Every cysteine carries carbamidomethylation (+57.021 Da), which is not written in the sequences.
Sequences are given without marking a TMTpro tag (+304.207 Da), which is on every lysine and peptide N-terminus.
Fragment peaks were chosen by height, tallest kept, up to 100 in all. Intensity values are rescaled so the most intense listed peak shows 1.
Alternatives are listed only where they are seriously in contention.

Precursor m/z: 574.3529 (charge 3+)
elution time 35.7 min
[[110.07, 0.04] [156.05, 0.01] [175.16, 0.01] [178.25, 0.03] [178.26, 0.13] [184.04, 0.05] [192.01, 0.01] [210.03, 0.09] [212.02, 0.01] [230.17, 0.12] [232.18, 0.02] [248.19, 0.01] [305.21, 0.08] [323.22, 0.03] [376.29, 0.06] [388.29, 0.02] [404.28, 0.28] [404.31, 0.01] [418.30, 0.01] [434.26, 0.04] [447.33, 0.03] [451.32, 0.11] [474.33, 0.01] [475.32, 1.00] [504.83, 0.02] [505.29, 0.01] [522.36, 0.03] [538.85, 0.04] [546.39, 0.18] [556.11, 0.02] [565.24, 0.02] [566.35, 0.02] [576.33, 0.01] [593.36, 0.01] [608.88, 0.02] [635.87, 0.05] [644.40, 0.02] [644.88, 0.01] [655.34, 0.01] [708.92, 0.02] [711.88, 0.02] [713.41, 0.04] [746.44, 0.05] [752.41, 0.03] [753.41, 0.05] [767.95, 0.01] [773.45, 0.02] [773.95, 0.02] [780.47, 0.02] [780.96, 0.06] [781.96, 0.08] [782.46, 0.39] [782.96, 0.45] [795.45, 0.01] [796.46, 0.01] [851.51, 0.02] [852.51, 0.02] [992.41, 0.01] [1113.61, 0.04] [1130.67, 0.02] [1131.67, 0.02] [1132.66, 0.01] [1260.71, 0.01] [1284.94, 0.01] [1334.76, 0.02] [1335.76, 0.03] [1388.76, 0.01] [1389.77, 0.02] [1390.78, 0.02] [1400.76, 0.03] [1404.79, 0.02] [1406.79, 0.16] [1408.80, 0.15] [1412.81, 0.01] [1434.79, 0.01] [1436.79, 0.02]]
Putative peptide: EAAKFDK, highly likely
Modified residues: only the fixed ones
Formula: C60[13C]21H132N12[15N]6O21
Mass error: +1.6 ppm
Matched intensity: 9%
Cleavages seen: 6 of 6
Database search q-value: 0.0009
Protein match: Thioredoxin reductase 1, cytoplasmic (Txnrd1, Q9JMH6)
Location: 144-150
Stretches of unproven order: none
Annotated peaks: 305.21 intact tag, 434.26 b1, 451.32 y1, 504.83 b4 2+, 505.29 b2, 566.35 y2, 576.33 b3, 608.88 y5 2+, 635.87 b6 2+, 644.40 y6 2+, 713.41 y3

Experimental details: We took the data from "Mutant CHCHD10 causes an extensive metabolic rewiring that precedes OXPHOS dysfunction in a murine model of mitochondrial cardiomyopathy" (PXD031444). The sample originates from Mus musculus. Recorded for this sample: material: heart. The sample was digested using trypsin. Data were collected with HCD fragmentation on Orbitrap Fusion Lumos.